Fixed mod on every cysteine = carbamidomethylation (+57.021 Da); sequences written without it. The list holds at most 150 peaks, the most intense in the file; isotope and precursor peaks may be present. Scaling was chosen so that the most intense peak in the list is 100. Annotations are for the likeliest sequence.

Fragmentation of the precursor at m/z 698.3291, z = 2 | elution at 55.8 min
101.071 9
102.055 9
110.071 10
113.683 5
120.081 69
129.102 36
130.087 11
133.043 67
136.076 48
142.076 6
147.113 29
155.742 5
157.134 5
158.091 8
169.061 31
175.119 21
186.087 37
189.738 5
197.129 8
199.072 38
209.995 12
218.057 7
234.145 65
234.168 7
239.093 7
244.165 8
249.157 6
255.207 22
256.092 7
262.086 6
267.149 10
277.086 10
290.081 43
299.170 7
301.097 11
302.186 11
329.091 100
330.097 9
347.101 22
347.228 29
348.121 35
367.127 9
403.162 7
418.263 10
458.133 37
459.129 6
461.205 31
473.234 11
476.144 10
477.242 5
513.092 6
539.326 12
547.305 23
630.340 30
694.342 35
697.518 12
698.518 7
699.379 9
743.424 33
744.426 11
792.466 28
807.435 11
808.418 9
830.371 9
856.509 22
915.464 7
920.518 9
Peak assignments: 147.113 y1 +K; 234.145 y2 +S; 347.228 y3 +I; 418.263 y4 +A; 547.305 y5 +E; 694.342 y6 +M[+15.9949]; 920.518 y8 +LI; 347.101 b3 +EGC; 476.144 b4 +E; 129.102 y1-H2O; 130.087 y1-NH3; 630.340 y6-CH4SO; 743.424 y7-CH4SO; 856.509 y8-CH4SO; 169.061 b2-H2O; 329.091 b3-H2O; 458.133 b4-H2O; 102.055 a1; 348.121 internal M[+15.9949]EA; 403.162 internal CEL; 461.205 internal IM[+15.9949]EA; 133.043 C(cam) immonium; 330.097 b3-H2O iso1; 744.426 y7-CH4SO iso1
Possible sequences:
  EGCELIM[+15.9949]EAISK (0.99)
Mods: oxidation on M7
Theoretical neutral mass: 1394.6422 Da
Share of listed intensity explained: 54%
Backbone bonds with an ion: 8 of 11
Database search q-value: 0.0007
Taxon: Phaeodactylum tricornutum
Order not shown by the fragments: E1-C3

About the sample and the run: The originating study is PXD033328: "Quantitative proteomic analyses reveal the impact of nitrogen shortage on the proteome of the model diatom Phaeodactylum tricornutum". Sample source (organism): Phaeodactylum tricornutum. Conditions of this sample: strain: Pt1 CCMP2561; material: cells; time: 7 days. enzyme=trypsin. The spectra come from Q Exactive HF, and fragmentation was by HCD.